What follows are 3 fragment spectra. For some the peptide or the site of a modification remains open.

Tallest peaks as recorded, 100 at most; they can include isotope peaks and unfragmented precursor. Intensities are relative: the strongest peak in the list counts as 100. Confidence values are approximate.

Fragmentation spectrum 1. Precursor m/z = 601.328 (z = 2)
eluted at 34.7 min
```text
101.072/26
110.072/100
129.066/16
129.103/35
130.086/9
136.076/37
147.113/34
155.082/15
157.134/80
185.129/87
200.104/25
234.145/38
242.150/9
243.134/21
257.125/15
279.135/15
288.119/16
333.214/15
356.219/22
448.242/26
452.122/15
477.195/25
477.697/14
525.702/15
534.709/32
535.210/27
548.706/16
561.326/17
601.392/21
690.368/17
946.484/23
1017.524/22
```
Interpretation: LAAGAQQ(deam)IDVSK
Certainty: fairly high
Calculated mass: 1200.6350 Da; Matched intensity: 57%; Bonds covered: 8 of 11; Neutral mass: 1200.641 Da
Assignments:
ion	m/z
imm Q	101.072
int(AG)	129.066
y1-H2O	129.103
y1-NH3	130.086
y1	147.113
a2	157.134
b2	185.129
int(AQ)	200.104
y2	234.145
int(Q(deam)I)	243.134
int(GAQ)	257.125
y3	333.214
y4	448.242
y5	561.326
y6	690.368
y9	946.484
y10	1017.524

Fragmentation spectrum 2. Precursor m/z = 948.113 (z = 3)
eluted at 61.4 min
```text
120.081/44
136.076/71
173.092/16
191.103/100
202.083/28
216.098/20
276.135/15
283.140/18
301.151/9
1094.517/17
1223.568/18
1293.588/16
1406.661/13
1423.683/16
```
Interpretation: NSVNELSHNVESISQSSSSNFQYITA
Certainty: low
Neutral mass: 2841.317 Da
Assignments:
ion	m/z
imm F	120.081
imm Y	136.076
y2-H2O	173.092
y2	191.103
b2	202.083
int(SQ)	216.098
int(FQ)	276.135
b3-H2O	283.140
b3	301.151
b10	1094.517
b11	1223.568
b13-NH3	1406.661
b13	1423.683

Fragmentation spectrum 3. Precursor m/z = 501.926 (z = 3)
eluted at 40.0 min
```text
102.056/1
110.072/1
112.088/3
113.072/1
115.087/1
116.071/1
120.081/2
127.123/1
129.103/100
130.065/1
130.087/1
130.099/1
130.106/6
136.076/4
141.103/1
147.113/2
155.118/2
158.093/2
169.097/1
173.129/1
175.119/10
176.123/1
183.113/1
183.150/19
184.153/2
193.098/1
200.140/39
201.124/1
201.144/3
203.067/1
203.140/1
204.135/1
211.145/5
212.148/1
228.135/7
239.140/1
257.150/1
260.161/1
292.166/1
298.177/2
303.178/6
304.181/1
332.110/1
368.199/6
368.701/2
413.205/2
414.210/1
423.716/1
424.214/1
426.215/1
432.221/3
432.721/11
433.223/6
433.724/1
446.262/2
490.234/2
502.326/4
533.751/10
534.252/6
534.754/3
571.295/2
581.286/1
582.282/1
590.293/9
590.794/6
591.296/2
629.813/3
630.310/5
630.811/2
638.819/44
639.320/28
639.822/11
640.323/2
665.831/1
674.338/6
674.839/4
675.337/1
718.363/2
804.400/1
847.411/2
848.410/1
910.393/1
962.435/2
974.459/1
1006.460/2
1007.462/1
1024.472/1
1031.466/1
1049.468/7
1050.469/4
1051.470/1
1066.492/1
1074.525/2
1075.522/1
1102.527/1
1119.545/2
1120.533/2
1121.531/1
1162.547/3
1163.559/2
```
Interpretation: (cam)-VAPLSDEFREGAR
Certainty: fairly high
Calculated mass: 1502.7478 Da; Matched intensity: 88%; Bonds covered: 11 of 12; Neutral mass: 1502.756 Da
Assignments:
ion	m/z
imm E	102.056
imm R-NH3	112.088
imm F	120.081
a1	129.103
int(AP-CO)	141.103
y1-NH3	158.093
int(AP)	169.097
int(LS-CO)	173.129
y1	175.119
y1 iso1	176.123
int(LS-H2O)	183.113
int(PL-CO)	183.150
int(PL-CO) iso1	184.153
a2	200.140
int(LS)	201.124
a2 iso1	201.144
int(SD)	203.067
int(PL)	211.145
int(PL) iso1	212.148
b2	228.135
int(PLS)	298.177
y3	303.178
y3 iso1	304.181
int(SDE)	332.110
y6(2+)	368.199
y6(2+) iso1	368.701
int(PLSD)	413.205
y4-H2O	414.210
y7-H2O(2+)	423.716
y7-H2O(2+) iso1	424.214
y11(3+)	426.215
y4	432.221
y7(2+)	432.721
int(EFR)	433.223
y8(2+)	490.234
y9(2+)	533.751
y9(2+) iso1	534.252
y9(2+) iso2	534.754
y5-NH3	571.295
y10-H2O(2+)	581.286
y10(2+)	590.293
y10(2+) iso1	590.794
y10(2+) iso2	591.296
b11(2+)	629.813
y11-NH3(2+)	630.310
y11-NH3(2+) iso1	630.811
y11(2+)	638.819
y11(2+) iso1	639.320
y11(2+) iso2	639.822
y11(2+) iso3	640.323
y12-NH3(2+)	665.831
y12(2+)	674.338
y12(2+) iso1	674.839
y12(2+) iso2	675.337
y6-NH3	718.363
y7-NH3	847.411
y7-NH3 iso1	848.410
y8-NH3	962.435
y9-NH3	1049.468
y9-NH3 iso1	1050.469
y9-NH3 iso2	1051.470
y9	1066.492
y10-NH3	1162.547
y10-NH3 iso1	1163.559

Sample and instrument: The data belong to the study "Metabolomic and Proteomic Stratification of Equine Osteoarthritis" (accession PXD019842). The sample comes from Equus caballus. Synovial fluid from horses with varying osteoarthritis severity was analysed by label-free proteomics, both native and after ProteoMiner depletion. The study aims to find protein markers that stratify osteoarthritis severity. Experimental condition: material: synovial fluid; extract: ProteoMiner depleted. The protease used was trypsin. The experiment used Q Exactive as its mass spectrometer.